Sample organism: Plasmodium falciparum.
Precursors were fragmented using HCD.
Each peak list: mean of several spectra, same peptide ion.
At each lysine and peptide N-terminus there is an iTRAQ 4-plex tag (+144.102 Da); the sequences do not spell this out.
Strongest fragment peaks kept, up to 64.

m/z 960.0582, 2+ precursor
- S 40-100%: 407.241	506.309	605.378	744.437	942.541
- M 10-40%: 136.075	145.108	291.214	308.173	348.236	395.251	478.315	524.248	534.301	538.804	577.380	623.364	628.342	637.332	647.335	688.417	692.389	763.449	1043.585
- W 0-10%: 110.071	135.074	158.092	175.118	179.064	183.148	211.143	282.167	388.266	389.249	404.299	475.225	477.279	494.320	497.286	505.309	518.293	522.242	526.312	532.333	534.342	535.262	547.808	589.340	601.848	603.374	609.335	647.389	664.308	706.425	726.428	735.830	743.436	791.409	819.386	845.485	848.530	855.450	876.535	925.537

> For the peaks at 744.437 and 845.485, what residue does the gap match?
The observed gap, 101.048, agrees with the residue mass of threonine (T), 101.048.

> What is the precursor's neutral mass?
Result 1918.102 Da; calc: (m/z − 1.00728) × 2.

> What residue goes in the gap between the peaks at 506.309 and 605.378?
They sit 99.069 apart, and that matches valine (V) (residue mass 99.068).

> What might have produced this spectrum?
YVVVTGITPTPLGEGK
Chance of being right: 99%

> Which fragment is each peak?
{"136.075": "imm(Y)", "145.108": "cleaved tag", "183.148": "internal-PL-CO", "211.143": "internal-PL", "291.214": "y1", "308.173": "b1", "348.236": "y2", "407.241": "b2", "477.279": "y3", "478.315": "a3", "506.309": "b3", "534.301": "y4", "577.380": "a4", "605.378": "b4", "647.389": "y5", "688.417": "b5-H2O", "706.425": "b5", "726.428": "y6-H2O", "744.437": "y6", "763.449": "b6", "845.485": "y7", "848.530": "a7", "876.535": "b7", "942.541": "y8", "1043.585": "y9"}